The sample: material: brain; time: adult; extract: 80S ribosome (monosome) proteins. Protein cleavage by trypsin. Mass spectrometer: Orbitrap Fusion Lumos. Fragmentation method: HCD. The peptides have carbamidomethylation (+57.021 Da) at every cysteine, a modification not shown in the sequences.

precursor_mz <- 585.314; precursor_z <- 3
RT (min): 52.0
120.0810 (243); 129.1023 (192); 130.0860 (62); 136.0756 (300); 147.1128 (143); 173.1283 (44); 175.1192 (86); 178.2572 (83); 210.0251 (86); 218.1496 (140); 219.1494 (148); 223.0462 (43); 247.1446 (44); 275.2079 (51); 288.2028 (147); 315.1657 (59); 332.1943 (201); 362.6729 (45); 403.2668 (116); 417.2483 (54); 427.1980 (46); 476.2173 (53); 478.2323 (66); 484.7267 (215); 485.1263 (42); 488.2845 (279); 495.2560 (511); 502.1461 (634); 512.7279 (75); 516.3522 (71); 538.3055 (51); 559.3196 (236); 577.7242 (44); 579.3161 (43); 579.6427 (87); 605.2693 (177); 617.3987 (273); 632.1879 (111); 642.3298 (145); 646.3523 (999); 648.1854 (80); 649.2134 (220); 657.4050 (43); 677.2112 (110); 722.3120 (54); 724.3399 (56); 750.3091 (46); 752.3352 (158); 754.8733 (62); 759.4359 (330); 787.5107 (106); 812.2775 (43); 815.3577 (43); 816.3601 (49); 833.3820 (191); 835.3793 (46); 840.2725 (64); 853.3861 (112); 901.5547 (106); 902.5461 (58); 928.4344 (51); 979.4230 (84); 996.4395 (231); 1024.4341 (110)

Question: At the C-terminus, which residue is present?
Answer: Lysine [K].

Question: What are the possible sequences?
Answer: DREGFFTNGLTLGAKK
Assignment confidence: almost certain
Runners-up: none close

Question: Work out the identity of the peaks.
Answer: y6 (617.3987), imm F (120.0810), y1-H2O (129.1023), b5 (605.2693), b6 (752.3352), y1 (147.1128), y4 (403.2668), b7 (853.3861), y9 (901.5547), y8 (787.5107), p-NH3+++ (579.6427), b9++ (512.7279), y5 (516.3522), y1-NH3 (130.0860), a6 (724.3399), y2 (275.2079), b7++ (427.1980), b7-H2O (835.3793)
Likely co-fragmented peptide: VFDKDGNGYISAAELR (3+), giving y1 (175.1192), b2 (247.1446), y2 (288.2028), y3 (417.2483), y4 (488.2845), y5 (559.3196), y6 (646.3523), y7 (759.4359), b8 (833.3820), b9 (996.4395)